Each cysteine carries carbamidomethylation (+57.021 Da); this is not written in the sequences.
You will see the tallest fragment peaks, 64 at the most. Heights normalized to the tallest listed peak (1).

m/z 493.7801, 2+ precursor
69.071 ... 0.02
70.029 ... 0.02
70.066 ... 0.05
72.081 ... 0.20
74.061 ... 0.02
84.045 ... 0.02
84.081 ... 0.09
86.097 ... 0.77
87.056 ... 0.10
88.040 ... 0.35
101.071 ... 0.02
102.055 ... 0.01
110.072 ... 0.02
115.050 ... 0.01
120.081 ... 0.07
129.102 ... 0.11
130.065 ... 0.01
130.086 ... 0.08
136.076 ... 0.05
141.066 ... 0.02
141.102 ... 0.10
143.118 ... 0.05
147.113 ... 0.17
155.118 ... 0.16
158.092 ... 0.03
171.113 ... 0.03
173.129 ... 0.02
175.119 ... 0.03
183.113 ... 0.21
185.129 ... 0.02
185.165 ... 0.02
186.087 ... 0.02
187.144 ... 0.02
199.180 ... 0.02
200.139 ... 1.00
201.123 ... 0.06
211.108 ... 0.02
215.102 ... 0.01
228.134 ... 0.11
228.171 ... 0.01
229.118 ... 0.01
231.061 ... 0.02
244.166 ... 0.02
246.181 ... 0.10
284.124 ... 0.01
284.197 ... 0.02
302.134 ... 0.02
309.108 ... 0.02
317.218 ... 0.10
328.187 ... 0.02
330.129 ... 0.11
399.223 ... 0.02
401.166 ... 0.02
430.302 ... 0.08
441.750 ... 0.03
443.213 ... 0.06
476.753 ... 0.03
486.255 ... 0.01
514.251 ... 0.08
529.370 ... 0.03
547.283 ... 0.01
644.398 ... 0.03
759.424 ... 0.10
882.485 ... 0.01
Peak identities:
72.08,imm. V
84.08,imm. K-NH3
86.10,imm. L/I
87.06,a1
88.04,imm. D
129.10,y1-H2O
130.09,y1-NH3
143.12,int AV-CO
147.11,y1
171.11,int AV
185.13,int LA
200.14,a2
201.12,int ID-CO
211.11,b2-NH3
215.10,int DV
228.13,b2
228.17,y2-H2O
229.12,int ID
231.06,int DD
246.18,y2
284.20,int VLA
317.22,y3
328.19,int DVL
330.13,int DDV
399.22,int DVLA
430.30,y4
443.21,int IDDV
529.37,y5
644.40,y6
759.42,y7
Interpretation: NIDDVLAVK
Confidence: 99%
Also possible: none in contention
PTMs: none | Precursor error: +1.3 ppm | Intensity explained: 76% | Bond coverage: 7 of 8 | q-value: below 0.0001 | Protein match: Ribosome-recycling factor (frr, B6EK54) | Residues: 170-178 | Species: Aliivibrio salmonicida | Neutral mass: 985.546 Da

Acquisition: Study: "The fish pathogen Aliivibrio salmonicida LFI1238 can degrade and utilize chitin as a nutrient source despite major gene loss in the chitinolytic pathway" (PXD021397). The sample was sourced from Aliivibrio salmonicida LFI1238. Conditions of this sample: strain: LFI1238; medium: minimal medium with 1% beta-chitin as sole carbon source; time: mid-exponential phase. Digestion was done with trypsin. Instrument and fragmentation method: Q Exactive, HCD.